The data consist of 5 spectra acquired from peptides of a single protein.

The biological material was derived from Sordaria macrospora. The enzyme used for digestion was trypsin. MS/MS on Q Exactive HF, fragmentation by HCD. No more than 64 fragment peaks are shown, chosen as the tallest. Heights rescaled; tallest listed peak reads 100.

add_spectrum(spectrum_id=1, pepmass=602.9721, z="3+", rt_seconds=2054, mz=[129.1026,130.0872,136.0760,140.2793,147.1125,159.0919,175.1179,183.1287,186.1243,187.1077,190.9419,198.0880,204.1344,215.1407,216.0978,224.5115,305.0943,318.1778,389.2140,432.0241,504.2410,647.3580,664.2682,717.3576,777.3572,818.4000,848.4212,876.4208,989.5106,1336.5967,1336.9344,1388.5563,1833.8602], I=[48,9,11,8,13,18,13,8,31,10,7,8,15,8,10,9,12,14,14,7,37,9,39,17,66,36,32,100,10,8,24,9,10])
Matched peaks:
147.1125: y1 +K
204.1344: y2 +G
318.1778: y3 +N
389.2140: y4 +A
504.2410: y5 +D
717.3576: y7 +NV
818.4000: y8 +T
664.2682: b5
777.3572: b6 +I
876.4208: b7 +V
989.5106: b8 +I
129.1026: y1-H2O
130.0872: y1-NH3
186.1243: y2-H2O
187.1077: y2-NH3
848.4212: a7
198.0880: int TN-H2O
215.1407: int IT
216.0978: int TN
136.0760: imm Y
Proposed sequence: NDYRDIVITNVDANGK (0.99)

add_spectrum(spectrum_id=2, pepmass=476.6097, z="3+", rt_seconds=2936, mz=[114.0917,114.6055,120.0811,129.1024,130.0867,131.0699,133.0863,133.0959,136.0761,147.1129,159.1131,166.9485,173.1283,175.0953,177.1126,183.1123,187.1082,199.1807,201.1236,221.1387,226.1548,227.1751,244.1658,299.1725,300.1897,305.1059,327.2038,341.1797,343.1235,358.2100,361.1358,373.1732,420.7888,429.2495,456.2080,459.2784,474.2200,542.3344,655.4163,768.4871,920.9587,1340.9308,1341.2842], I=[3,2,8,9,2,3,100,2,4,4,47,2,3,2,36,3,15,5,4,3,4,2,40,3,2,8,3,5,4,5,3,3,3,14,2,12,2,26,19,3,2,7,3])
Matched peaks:
147.1129: y1 +K
244.1658: y2 +P
358.2100: y3 +N
429.2495: y4 +A
542.3344: y5 +L
655.4163: y6 +I
187.1082: b2 +SV
300.1897: b3 +L
129.1024: y1-H2O
130.0867: y1-NH3
226.1548: y2-H2O
341.1797: y3-NH3
159.1131: a2
173.1283: int LS-CO
183.1123: int LS-H2O
199.1807: int LI-CO
201.1236: int LS
227.1751: int LI
299.1725: int LAN
361.1358: int SGDT
373.1732: int LSGD
Proposed sequence: SVLSGDTLILANPK (0.99)

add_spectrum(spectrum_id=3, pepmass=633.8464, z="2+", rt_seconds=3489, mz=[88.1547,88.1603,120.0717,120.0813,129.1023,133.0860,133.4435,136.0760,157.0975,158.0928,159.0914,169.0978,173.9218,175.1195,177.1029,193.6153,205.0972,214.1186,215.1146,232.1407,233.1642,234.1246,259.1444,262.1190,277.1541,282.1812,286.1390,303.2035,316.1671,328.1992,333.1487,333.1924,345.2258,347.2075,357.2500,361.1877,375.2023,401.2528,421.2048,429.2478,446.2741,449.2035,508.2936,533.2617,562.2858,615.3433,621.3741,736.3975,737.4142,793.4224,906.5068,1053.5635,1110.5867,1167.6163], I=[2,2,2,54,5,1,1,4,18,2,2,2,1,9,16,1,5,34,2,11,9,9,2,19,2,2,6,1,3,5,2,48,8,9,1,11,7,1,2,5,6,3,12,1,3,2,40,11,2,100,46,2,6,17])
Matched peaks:
175.1195: y1 +R
232.1407: y2 +G
345.2258: y3 +I
508.2936: y4 +Y
621.3741: y5 +L
736.3975: y6 +D
793.4224: y7 +G
906.5068: y8 +I
1110.5867: y10 +GF
1167.6163: y11 +G
157.0975: b2 +VG
214.1186: b3 +G
361.1877: b4 +F
158.0928: y1-NH3
215.1146: y2-NH3
328.1992: y3-NH3
129.1023: a2
333.1924: a4
177.1029: int GF-CO
205.0972: int GF
262.1190: int GGF
277.1541: int LY
286.1390: int IGD
375.2023: int GGFI
449.2035: int GDLY
120.0813: imm F
136.0760: imm Y
Proposed sequence: VGGFIGDLYIGR (0.99)

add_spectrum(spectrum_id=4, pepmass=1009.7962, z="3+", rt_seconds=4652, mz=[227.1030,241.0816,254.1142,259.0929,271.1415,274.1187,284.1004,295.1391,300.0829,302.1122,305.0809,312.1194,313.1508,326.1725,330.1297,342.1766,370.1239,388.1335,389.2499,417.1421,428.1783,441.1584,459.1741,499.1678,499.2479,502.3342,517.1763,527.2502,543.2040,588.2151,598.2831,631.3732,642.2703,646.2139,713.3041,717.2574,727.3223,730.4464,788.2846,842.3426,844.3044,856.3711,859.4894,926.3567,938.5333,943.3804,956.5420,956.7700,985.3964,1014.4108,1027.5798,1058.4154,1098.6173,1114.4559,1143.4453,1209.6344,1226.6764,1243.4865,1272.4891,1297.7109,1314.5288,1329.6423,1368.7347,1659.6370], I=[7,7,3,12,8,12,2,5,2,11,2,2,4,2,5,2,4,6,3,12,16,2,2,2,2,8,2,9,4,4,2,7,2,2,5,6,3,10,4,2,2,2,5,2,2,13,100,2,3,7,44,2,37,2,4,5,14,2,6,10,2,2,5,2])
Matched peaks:
389.2499: y3 +TIR
502.3342: y4 +L
631.3732: y5 +E
730.4464: y6 +V
859.4894: y7 +E
956.5420: y8 +P
1027.5798: y9 +A
1098.6173: y10 +A
1226.6764: y11 +Q
1297.7109: y12 +A
1368.7347: y13 +A
302.1122: b2 +DW
417.1421: b3 +D
844.3044: b7
943.3804: b8 +V
1014.4108: b9 +A
1143.4453: b10 +E
1272.4891: b11 +E
1659.6370: b14 +EEE
938.5333: y8-H2O
1209.6344: y11-NH3
284.1004: b2-H2O
926.3567: b8-NH3
274.1187: a2
227.1030: int PE
241.0816: int EE-H2O
259.0929: int EE
271.1415: int AAQ
295.1391: int PSQ-H2O
312.1194: int AEE-H2O
313.1508: int PSQ
326.1725: int PEV
330.1297: int AEE
342.1766: int AAQA
370.1239: int EEE-H2O
388.1335: int EEE
428.1783: int DPSQ
459.1741: int AEEE
517.1763: int EEEE
598.2831: int PSQDVA
Proposed sequence: DWDPSQDVAEEEEEAAQAAPEVELTIR (0.99)

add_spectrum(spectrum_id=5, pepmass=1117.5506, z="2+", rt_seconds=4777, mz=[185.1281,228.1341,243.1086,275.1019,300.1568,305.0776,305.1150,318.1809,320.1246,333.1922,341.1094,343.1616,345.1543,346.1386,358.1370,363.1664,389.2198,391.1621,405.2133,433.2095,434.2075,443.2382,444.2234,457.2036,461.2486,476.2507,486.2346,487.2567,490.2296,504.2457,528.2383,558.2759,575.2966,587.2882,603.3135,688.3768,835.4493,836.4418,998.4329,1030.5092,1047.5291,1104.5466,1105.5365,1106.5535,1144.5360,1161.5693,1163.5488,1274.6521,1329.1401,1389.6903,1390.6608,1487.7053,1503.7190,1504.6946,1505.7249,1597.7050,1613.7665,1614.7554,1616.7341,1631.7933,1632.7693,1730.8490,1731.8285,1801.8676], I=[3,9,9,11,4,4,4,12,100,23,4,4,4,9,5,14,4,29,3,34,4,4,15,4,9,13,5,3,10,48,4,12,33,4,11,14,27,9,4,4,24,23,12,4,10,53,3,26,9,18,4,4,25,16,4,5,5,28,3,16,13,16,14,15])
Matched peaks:
333.1922: y2 +WK
461.2486: y3 +Q
575.2966: y4 +N
688.3768: y5 +L
835.4493: y6 +F
1047.5291: y8 +PD
1104.5466: y9 +G
1161.5693: y10 +G
1274.6521: y11 +L
1389.6903: y12 +D
1503.7190: y13 +N
1631.7933: y14 +Q
1730.8490: y15 +V
1801.8676: y16 +A
320.1246: b3 +DGF
433.2095: b4 +I
504.2457: b5 +A
603.3135: b6 +V
443.2382: y3-H2O
444.2234: y3-NH3
558.2759: y4-NH3
1030.5092: y8-NH3
1144.5360: y10-NH3
1613.7665: y14-H2O
1614.7554: y14-NH3
486.2346: b5-H2O
405.2133: a4
476.2507: a5
185.1281: int IA
228.1341: int VQ
243.1086: int QN
318.1809: int GFI
343.1616: int NDL
358.1370: int QND
389.2198: int GFIA
457.2036: int VQND
490.2296: int DFLN
Proposed sequence: DGFIAVQNDLGGPDFLNQWK (0.99)

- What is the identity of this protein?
  Probable endonuclease LCL3 (SMACR_05033, A0A8S9A2R0).

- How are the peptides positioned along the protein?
  SVLSGDTLILANPK (10-23), DGFIAVQNDLGGPDFLNQWK (143-162), VGGFIGDLYIGR (558-569), DWDPSQDVAEEEEEAAQAAPEVELTIR (615-641), NDYRDIVITNVDANGK (645-660).

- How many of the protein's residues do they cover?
  The covered part amounts to 89 of 881 residues (10%).